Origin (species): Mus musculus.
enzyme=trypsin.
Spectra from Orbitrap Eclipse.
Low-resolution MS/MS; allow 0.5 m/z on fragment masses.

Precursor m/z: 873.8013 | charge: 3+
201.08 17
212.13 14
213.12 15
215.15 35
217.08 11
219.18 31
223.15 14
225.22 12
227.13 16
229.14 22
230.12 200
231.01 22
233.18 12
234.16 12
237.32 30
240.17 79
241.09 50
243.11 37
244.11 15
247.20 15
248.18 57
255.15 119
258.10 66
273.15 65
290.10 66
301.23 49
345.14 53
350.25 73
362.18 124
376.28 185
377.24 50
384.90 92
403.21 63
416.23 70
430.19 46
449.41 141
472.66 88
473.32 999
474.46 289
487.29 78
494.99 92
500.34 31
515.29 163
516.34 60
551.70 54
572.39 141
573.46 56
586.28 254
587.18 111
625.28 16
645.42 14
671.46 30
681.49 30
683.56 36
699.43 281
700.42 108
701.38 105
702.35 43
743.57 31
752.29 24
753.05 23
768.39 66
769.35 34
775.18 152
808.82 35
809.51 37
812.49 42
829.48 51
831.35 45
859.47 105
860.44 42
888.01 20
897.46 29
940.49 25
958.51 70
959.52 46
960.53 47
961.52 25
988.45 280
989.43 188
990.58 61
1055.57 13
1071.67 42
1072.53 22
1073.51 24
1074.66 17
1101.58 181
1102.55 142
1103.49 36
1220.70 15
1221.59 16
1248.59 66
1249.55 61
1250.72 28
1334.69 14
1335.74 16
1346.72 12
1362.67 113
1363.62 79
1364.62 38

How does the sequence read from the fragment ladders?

Converting the precursor at m/z 873.8013 (3+) to neutral mass gives 2618.382 Da.

In the y series, reading runs from the C-terminus and begins at water plus a proton (19.018):
y1 376.28: +357.26 = K(+229.16)
y2 473.32: +97.04 = P
y3 572.39: +99.07 = V
y4 701.38: +128.99 = E
y5 829.48: +128.10 = Q
y6 958.51: +129.03 = E
y7 1071.67: +113.16 = L/I
What is left from the last y ion to MH+: 1547.72 = a gap (residues unknown)

The b ladder begins at 1.007 (a proton) and is read from the N-terminus:
b1 345.14: +344.13 = D with the terminal +229.16
b2 416.23: +71.09 = A
b3 515.29: +99.06 = V
b4 586.28: +70.99 = A
b5 699.43: +113.15 = L/I
b6 859.47: +160.04 = C(+57.02)
b7 988.45: +128.98 = E
b8 1101.58: +113.13 = L/I
b9 1248.59: +147.01 = F
b10 1362.67: +114.08 = N

Given the precursor mass, the b ion at 1362.67 and the y ion at 1071.67 break bonds that are 186.06 apart: W

The peptide comes out as (tmt)-DAVALC(cam)ELFNWLEQEVPK(tmt), calculated mass 2618.382 Da. Caveat: nothing in these steps tells L from I.

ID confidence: 99%
Peak annotations: y1 at 376.28, y2 at 473.32, y3 at 572.39, y4 at 701.38, y5 at 829.48, y6 at 958.51, y7 at 1071.67, b1 at 345.14, b2 at 416.23, b3 at 515.29, b4 at 586.28, b5 at 699.43, b6 at 859.47, b7 at 988.45, b7 2+ at 494.99, b8 at 1101.58, b9 at 1248.59, b10 at 1362.67, b11 2+ at 775.18, y5-NH3 at 812.49, y6-H2O at 940.49, b5-H2O at 681.49, a3 at 487.29, a5 at 671.46, y1 13C at 377.24, y2 13C at 474.46, b3 13C at 516.34, y3 13C at 573.46, b4 13C at 587.18, b5 13C at 700.42, y4 13C at 702.35, b6 13C at 860.44, y6 13C at 959.52, b7 13C at 989.43, y7 13C at 1072.53, b9 13C at 1249.55, b10 13C at 1363.62